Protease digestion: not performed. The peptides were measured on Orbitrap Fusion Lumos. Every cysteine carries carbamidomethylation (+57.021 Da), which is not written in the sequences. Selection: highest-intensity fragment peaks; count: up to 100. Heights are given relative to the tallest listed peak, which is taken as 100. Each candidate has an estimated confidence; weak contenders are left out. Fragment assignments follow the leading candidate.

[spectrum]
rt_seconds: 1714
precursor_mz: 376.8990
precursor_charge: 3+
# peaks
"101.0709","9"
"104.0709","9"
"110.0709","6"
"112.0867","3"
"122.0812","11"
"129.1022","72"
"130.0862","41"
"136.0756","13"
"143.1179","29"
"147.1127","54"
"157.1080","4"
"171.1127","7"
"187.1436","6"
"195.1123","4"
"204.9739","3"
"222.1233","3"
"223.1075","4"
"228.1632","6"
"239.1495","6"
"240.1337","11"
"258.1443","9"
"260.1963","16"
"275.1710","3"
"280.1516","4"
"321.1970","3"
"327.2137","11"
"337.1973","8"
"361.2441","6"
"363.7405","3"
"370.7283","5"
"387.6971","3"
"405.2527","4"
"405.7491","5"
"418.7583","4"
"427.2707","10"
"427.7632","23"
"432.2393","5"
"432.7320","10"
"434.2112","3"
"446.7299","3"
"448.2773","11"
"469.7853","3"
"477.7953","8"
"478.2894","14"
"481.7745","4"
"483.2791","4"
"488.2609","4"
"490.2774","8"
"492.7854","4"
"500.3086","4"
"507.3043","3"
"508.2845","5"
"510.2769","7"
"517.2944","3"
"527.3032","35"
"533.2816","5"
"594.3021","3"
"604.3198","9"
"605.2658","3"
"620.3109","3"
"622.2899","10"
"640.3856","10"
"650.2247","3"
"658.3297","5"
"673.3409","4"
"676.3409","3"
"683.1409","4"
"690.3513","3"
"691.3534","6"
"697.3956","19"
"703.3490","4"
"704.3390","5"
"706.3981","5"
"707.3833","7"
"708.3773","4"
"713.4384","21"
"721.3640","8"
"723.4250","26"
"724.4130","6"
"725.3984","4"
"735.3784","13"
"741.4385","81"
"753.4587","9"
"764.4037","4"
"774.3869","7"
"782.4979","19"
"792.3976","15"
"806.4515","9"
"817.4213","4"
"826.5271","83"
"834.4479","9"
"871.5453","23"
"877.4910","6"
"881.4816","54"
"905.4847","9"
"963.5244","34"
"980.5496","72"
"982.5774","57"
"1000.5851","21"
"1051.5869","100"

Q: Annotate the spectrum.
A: 147.1127 is y1, 275.1710 is y2, 527.3032 is b4, 640.3856 is b5, 741.4385 is b6, 427.7632 is b7^2, 982.5774 is b8, 129.1022 is y1-H2O, 130.0862 is y1-NH3, 258.1443 is y2-NH3, 239.1495 is b2-NH3, 510.2769 is b4-NH3, 723.4250 is b6-H2O, 724.4130 is b6-NH3, 418.7583 is b7-H2O^2, 483.2791 is b8-NH3^2, 713.4384 is a6, 101.0709 is imm Q, 112.0867 is imm R-NH3

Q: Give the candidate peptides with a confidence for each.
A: RVRDLTIQK
P(correct): 0.99

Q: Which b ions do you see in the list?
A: b4, b5, b6, b7 and b8.

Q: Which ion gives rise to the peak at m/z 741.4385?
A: m/z 741.4385, ion b6, the first 6 residues (RVRDLT), charge 1+.